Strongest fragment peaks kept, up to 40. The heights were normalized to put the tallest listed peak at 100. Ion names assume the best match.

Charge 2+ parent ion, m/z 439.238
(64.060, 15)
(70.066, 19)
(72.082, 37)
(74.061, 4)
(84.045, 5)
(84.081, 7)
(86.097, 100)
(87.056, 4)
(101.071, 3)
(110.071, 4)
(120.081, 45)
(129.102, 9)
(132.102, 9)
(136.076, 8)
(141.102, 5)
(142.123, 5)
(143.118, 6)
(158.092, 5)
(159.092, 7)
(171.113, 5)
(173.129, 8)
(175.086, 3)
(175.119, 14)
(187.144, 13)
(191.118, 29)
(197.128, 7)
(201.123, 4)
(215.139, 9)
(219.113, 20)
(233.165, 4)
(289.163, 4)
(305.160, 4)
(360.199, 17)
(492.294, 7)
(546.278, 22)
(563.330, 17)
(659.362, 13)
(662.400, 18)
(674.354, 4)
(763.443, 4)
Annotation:
* 175.119 = y1
* 289.163 = y3
* 360.199 = y4
* 546.278 = y5
* 659.362 = y6
* 219.113 = b2
* 158.092 = y1-NH3
* 191.118 = a2
* 86.097 = imm(L/I)
* 120.081 = imm(F)
* 159.092 = imm(W)
Top hit: AFLWAGGR
Assignment confidence: secure
Alternatives: none
Mods: none | Formula: C42H60N12O9 | Monoisotopic mass: 876.4606 Da | Bond coverage: 5 of 7 | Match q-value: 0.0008 | Organism: Mus musculus | Neutral mass: 876.461 Da

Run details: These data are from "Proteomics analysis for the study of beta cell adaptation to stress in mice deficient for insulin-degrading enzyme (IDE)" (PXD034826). Sample source (organism): Mus musculus. Recorded for this sample: strain: NOD; material: pancreatic islets. The protease used was trypsin. Instrument for these spectra: timsTOF. The peak lists were processed by MaxQuant, which moves fragments of known charge to their 1+ m/z.